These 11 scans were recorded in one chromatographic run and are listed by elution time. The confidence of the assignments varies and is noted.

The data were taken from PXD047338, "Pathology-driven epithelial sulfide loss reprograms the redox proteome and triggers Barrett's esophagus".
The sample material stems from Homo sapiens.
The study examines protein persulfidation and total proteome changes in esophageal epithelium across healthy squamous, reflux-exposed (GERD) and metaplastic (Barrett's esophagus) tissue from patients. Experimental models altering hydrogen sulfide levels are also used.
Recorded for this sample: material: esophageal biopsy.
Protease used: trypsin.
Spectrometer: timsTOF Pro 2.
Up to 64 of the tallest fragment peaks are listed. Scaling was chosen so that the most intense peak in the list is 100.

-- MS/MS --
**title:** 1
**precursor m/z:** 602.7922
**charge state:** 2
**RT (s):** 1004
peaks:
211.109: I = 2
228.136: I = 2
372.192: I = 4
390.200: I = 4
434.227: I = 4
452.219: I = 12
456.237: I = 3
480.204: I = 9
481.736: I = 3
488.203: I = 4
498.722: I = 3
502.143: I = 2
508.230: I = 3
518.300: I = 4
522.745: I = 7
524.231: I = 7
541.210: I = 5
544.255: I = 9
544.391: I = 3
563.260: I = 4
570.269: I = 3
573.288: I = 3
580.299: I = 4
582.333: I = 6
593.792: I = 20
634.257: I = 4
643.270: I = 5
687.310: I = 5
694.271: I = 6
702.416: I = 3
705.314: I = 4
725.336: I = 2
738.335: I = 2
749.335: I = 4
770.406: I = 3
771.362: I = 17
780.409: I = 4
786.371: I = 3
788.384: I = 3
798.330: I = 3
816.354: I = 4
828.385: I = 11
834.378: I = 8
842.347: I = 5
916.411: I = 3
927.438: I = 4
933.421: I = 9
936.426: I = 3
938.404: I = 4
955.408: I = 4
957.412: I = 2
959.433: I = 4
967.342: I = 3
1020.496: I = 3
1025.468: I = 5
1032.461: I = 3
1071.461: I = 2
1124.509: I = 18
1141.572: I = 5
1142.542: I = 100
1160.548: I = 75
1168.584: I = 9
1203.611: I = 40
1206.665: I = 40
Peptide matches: {"VQVEYKGETK plus an aluminium ion in place of three protons (+23.958 Da), site not determined": 0.45}
Observed mass: 1203.570 Da
Annotation:
434.227: y4
228.136: b2 +VQ
480.204: b4 +VE(al)
643.270: b5 +Y
771.362: b6 +K
828.385: b7 +G
957.412: b8 +E
959.433: y8-H2O
544.255: y9-H2O^2+
211.109: b2-NH3
593.792: parent-H2O^2+

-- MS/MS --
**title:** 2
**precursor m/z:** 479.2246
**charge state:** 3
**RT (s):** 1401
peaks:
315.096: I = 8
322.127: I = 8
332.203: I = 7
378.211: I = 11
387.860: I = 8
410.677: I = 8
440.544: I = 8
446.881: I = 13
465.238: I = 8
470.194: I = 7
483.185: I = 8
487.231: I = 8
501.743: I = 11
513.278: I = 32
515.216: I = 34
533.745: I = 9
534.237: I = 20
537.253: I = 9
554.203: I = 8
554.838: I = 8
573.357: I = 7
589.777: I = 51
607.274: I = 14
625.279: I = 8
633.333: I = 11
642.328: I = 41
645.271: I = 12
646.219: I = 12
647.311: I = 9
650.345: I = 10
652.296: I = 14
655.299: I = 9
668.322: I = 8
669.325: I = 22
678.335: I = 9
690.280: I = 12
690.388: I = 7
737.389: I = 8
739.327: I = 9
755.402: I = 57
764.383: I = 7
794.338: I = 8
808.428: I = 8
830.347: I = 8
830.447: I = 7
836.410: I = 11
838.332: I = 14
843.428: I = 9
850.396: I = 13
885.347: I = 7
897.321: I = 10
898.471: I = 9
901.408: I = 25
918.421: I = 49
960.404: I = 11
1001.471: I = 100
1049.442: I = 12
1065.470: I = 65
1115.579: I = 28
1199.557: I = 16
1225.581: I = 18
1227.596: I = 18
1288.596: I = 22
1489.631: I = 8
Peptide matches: {"EQIM(ox)M(diox)LEHTQK": 0.90}
Calculated mass: 1434.6483 Da
Backbone bonds with an ion: 7 of 10
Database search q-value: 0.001
Observed mass: 1434.652 Da
Residues whose order the peaks leave open: E1-Q2, H8-Q10
Annotation:
513.278: y4
642.328: y5 +E
755.402: y6 +L
378.211: y6^2+
918.421: y7 +M(diox)
1065.470: y8 +M(ox)
589.777: y9^2+ +I
794.338: b6
645.271: b10^2+
737.389: y6-H2O
901.408: y7-NH3
1001.471: y8-CH4SO
1288.596: y10-H2O

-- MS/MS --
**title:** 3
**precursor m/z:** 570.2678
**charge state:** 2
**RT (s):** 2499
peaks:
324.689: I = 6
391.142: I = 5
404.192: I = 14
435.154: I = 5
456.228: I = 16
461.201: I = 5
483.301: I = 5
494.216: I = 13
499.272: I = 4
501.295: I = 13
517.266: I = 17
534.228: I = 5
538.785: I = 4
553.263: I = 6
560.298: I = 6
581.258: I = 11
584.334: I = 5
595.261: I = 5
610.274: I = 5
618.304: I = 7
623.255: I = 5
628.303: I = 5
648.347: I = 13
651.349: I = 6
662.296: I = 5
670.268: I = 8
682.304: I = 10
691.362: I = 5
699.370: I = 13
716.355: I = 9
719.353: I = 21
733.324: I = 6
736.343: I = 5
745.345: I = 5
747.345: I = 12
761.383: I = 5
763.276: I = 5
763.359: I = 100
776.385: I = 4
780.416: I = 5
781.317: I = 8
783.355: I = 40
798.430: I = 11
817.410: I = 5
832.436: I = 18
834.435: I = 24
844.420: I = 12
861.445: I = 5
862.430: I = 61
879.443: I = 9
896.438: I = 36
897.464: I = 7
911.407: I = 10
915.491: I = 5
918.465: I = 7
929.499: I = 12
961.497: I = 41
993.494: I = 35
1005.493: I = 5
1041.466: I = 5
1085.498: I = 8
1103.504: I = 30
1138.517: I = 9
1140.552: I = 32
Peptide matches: {"VELQELNDR plus an aluminium ion in place of three protons (+23.958 Da), site not determined": 0.40}
Observed mass: 1138.521 Da
Annotation:
404.192: y3 +NDR
517.266: y4 +L
670.268: y5 +E(al)
911.407: y7 +LQ
623.255: b5
736.343: b6 +L
595.261: a5

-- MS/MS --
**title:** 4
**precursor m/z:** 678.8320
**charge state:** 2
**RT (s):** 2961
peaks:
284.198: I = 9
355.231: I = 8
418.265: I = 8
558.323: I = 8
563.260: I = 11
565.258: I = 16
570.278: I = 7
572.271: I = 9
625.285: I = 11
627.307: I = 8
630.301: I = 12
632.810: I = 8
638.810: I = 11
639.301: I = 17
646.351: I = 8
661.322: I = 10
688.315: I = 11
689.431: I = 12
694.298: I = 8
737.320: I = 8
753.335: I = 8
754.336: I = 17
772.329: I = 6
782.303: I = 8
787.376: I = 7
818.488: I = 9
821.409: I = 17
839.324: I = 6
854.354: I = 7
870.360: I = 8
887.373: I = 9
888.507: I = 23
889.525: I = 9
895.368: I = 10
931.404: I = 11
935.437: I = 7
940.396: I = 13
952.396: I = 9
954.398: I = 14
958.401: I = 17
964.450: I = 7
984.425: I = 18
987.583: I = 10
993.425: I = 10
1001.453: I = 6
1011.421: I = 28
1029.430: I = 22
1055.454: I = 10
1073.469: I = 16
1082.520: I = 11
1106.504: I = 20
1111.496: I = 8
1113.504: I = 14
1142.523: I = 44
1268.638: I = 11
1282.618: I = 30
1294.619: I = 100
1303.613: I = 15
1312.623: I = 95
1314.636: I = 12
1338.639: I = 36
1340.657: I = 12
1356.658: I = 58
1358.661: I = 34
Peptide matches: {"GILAADESTGSIAK + an aluminium ion in place of three protons (+23.958 Da) (site open)": 0.40}
Observed mass: 1355.649 Da
Annotation:
418.265: y4
931.404: y9
1073.469: y11 +AA
284.198: b3 +GIL
355.231: b4 +A
565.258: b6 +AD(al)
694.298: b7 +E
558.323: y6-H2O
646.351: y7-NH3
984.425: y10-H2O
1055.454: y11-H2O
1282.618: y13-NH3
1356.658: parent

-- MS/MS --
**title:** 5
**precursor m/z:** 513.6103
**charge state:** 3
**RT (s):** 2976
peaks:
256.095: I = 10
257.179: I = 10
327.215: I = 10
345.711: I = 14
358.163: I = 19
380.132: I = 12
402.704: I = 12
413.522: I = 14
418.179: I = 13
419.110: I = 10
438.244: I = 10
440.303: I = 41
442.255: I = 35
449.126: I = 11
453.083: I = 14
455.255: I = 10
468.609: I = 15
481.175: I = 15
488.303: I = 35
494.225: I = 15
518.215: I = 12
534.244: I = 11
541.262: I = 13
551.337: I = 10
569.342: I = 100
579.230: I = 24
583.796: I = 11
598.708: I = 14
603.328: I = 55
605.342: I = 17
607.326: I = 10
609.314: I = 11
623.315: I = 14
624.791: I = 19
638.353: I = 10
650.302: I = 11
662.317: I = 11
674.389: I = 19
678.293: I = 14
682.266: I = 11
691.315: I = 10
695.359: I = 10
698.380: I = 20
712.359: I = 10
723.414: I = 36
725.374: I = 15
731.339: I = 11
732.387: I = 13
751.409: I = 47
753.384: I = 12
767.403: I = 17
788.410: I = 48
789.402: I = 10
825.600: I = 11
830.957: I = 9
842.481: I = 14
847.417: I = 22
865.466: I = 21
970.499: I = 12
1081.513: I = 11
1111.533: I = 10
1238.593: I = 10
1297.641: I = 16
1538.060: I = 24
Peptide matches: {"VRALEE(-h2o)ANADLEVK": 0.50}
Observed mass: 1537.809 Da
Annotation:
488.303: y4
603.328: y5 +D
788.410: y7 +NA
970.499: y9 +E(-h2o)A
327.215: b3 +VRA
440.303: b4 +L
569.342: b5 +E
751.409: b7 +E(-h2o)A
865.466: b8 +N
1081.513: y10-H2O
541.262: y10-H2O^2+
551.337: b5-H2O
723.414: a7
358.163: internal DLE

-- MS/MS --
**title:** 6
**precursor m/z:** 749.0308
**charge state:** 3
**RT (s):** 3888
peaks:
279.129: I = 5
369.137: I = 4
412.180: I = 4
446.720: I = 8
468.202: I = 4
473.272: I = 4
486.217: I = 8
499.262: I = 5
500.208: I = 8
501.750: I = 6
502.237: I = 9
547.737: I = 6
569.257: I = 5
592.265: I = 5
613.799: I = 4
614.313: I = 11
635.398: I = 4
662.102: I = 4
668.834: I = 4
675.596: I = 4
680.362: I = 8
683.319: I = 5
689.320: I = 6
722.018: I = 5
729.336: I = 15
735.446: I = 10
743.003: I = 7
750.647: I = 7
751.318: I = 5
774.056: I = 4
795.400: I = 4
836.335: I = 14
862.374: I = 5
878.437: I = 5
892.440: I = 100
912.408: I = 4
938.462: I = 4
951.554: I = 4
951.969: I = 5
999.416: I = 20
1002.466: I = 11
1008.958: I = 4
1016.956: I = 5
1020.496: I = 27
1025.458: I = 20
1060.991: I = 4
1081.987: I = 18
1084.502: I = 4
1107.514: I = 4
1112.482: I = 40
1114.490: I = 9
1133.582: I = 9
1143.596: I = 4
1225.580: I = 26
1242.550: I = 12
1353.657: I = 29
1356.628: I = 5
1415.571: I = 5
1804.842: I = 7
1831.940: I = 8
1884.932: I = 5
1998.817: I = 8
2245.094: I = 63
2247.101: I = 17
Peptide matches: {"KGGETSEM(ox)YLIQPDSSVKPY": 0.90}
Calculated mass: 2244.0620 Da
Backbone bonds with an ion: 9 of 19
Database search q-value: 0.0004
Observed mass: 2244.071 Da
Specificity: one end was not made by the enzyme
Residues whose order the peaks leave open: K1-E7, S15-K18, P19-Y20
Annotation:
279.129: y2 +PY
680.362: y6
795.400: y7 +D
892.440: y8 +P
446.720: y8^2+
1020.496: y9 +Q
1133.582: y10 +I
689.320: b7
836.335: b8 +M(ox)
999.416: b9 +Y
500.208: b9^2+
1112.482: b10 +L
1225.580: b11 +I
1353.657: b12 +Q
501.750: y9-H2O^2+
502.237: y9-NH3^2+
547.737: b10-H2O^2+
1084.502: a10
486.217: internal PDSSV
614.313: internal PDSSVK

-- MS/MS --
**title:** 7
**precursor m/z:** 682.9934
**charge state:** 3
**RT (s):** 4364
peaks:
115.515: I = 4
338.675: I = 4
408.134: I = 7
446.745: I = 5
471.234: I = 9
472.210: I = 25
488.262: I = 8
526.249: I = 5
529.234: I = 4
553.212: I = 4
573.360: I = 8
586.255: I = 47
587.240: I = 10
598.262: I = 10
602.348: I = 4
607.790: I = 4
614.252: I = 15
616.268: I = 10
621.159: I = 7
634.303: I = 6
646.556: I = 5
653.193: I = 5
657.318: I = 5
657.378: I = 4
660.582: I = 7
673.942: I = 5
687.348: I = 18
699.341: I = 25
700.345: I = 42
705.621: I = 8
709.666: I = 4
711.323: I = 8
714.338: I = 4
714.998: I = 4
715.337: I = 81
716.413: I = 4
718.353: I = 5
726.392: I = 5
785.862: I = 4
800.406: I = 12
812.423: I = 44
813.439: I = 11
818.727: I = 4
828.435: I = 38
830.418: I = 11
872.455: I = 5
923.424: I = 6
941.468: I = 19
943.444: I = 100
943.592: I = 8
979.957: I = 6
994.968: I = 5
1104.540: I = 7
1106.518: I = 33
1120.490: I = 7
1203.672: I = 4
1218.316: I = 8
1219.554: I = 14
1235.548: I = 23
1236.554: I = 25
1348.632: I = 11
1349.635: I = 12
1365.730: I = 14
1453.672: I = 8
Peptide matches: {"RAEDGSVIDYELIDQD(-h2o)AR": 0.75, "RAEDGSVIDYELID(-h2o)QDAR": 0.10}
Observed mass: 2045.958 Da
Annotation (first sequence):
471.234: y4
586.255: y5 +D
699.341: y6 +I
812.423: y7 +L
941.468: y8 +E
1104.540: y9 +Y
1219.554: y10 +D
472.210: b4
529.234: b5 +G
616.268: b6 +S
715.337: b7 +V
943.444: b9 +ID
1106.518: b10 +Y
1235.548: b11 +E
1348.632: b12 +L
598.262: b6-H2O
1236.554: b11 M+1
1349.635: b12 M+1

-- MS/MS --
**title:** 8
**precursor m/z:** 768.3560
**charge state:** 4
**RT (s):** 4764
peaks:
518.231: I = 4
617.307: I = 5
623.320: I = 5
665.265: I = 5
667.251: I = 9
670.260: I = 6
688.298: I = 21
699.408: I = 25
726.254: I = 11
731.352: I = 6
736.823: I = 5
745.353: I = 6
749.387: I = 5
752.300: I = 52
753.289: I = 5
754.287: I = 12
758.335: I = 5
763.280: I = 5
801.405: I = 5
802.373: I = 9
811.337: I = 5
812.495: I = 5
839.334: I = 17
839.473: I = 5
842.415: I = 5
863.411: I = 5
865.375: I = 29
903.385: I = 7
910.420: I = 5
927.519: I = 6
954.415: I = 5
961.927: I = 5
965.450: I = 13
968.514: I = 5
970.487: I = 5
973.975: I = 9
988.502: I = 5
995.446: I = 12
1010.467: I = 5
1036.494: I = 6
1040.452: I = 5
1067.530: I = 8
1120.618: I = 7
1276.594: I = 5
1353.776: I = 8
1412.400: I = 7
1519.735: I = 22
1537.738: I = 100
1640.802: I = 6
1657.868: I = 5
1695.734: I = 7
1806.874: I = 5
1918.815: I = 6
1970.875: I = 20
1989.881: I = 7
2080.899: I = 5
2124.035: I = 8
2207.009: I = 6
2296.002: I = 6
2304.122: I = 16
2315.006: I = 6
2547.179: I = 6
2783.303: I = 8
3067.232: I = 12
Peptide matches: {"ALYDAELSQM(ox)QTHISDTSVVLSM(ox)DNNR": 0.35}
Observed mass: 3069.395 Da
Annotation:
518.231: y4
665.265: y5 +M(ox)
752.300: y6 +S
865.375: y7 +L
863.411: b8
910.420: b16^2+
688.298: y6-CH4SO
617.307: y11-H2O^2+
1989.881: b18-H2O
995.446: b18-H2O^2+

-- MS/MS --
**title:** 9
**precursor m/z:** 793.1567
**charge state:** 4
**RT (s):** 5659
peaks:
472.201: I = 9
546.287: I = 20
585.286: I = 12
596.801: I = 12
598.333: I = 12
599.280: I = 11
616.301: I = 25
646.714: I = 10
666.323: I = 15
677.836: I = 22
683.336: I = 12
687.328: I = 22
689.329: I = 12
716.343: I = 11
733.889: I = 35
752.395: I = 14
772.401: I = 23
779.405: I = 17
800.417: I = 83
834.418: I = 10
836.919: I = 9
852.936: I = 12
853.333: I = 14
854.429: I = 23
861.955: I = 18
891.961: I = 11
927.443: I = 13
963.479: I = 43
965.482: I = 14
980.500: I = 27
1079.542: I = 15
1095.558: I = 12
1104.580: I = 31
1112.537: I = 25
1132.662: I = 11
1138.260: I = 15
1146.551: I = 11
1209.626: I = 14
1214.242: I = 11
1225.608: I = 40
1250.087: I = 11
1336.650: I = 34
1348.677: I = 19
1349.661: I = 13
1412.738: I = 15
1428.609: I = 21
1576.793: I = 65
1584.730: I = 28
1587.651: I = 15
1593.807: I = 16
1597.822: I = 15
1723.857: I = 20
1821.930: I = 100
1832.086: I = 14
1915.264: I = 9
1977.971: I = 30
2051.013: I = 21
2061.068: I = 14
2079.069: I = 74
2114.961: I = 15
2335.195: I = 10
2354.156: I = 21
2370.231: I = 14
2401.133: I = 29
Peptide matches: {"SKAEAEALYQTK(fo)VQQLQISVDQHGDNLK": 0.40}
Observed mass: 3168.598 Da
Annotation:
546.287: y5
683.336: y6 +H
1112.537: y10
1225.608: y11 +I
733.889: y13^2+ +LQ
861.955: y15^2+ +QQ
1821.930: y16 +V
2079.069: y18 +TK(fo)
2370.231: y20 +YQ
616.301: b6
687.328: b7 +A
800.417: b8 +L
963.479: b9 +Y
596.801: b11^2+ +QT
1348.677: b12 +K(fo)
666.323: y6-NH3
1336.650: y12-NH3
1576.793: y14-H2O
852.936: y15-H2O^2+
980.500: y17-H2O^2+
2061.068: y18-H2O
1095.558: y19-NH3^2+
779.405: b14-H2O^2+

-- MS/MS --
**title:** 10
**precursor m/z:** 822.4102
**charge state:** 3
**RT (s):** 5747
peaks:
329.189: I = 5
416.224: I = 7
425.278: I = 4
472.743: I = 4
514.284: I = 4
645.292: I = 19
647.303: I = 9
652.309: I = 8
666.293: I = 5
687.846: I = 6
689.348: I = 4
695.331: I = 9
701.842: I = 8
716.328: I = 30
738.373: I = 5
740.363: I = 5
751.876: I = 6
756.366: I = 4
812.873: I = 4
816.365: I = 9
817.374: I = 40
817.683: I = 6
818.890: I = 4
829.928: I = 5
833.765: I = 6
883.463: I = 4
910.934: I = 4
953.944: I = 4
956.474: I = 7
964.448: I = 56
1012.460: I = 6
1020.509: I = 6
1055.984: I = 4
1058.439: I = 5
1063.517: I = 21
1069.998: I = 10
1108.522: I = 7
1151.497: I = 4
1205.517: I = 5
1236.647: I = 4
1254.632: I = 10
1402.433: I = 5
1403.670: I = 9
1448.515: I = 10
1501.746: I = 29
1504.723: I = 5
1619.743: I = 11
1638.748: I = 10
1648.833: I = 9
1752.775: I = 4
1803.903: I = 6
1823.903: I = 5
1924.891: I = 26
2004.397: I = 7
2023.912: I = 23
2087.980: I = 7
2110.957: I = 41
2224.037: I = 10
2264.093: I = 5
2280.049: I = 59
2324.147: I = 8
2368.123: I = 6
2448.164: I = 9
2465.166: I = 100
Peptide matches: {"ALGISPFHEHAE(me)VVFTANDSGPR": 0.20, "ALGISPFHE(me)HAEVVFTANDSGPR": 0.15}
Observed mass: 2464.209 Da
Annotation (first sequence):
329.189: y3 +GPR
416.224: y4 +S
645.292: y6 +ND
716.328: y7 +A
817.374: y8 +T
964.448: y9 +F
1063.517: y10 +V
2023.912: y18
1012.460: y18^2+
2110.957: y19 +S
1055.984: y19^2+
2224.037: y20 +I
652.309: b12^2+
701.842: b13^2+ +V
1501.746: b14 +V
1648.833: b15 +F
812.873: y15-H2O^2+
2264.093: y21-NH3

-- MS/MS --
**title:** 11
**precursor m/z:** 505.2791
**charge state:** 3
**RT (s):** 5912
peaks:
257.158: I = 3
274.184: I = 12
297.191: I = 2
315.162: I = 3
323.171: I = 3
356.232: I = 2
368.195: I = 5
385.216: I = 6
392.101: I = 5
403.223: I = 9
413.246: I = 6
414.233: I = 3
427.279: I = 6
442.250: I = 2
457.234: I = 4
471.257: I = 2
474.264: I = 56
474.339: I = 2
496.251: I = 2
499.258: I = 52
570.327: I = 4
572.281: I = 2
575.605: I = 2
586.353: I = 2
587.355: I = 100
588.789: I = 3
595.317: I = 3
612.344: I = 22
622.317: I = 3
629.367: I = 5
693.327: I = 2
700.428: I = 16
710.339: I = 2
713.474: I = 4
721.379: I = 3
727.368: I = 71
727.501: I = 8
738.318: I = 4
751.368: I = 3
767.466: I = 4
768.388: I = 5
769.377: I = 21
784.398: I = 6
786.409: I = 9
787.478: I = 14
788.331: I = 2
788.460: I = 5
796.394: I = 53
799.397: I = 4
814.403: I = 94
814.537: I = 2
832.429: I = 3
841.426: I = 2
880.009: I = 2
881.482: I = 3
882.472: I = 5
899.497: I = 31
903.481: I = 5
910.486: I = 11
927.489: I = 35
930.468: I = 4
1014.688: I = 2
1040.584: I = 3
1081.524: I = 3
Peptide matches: {"RNLDLDSIIAEVR": 0.99}
Calculated mass: 1512.8260 Da
Backbone bonds with an ion: 8 of 12
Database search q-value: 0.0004
Observed mass: 1512.815 Da
Specificity: one end was not made by the enzyme
Residues whose order the peaks leave open: R1-D4, V12-R13
Annotation:
274.184: y2 +VR
403.223: y3 +E
474.264: y4 +A
587.355: y5 +I
700.428: y6 +I
787.478: y7 +S
499.258: b4
612.344: b5 +L
727.368: b6 +D
814.403: b7 +S
927.489: b8 +I
1040.584: b9 +I
257.158: y2-NH3
385.216: y3-H2O
457.234: y4-NH3
570.327: y5-NH3
595.317: b5-NH3
710.339: b6-NH3
796.394: b7-H2O
356.232: a3
786.409: a7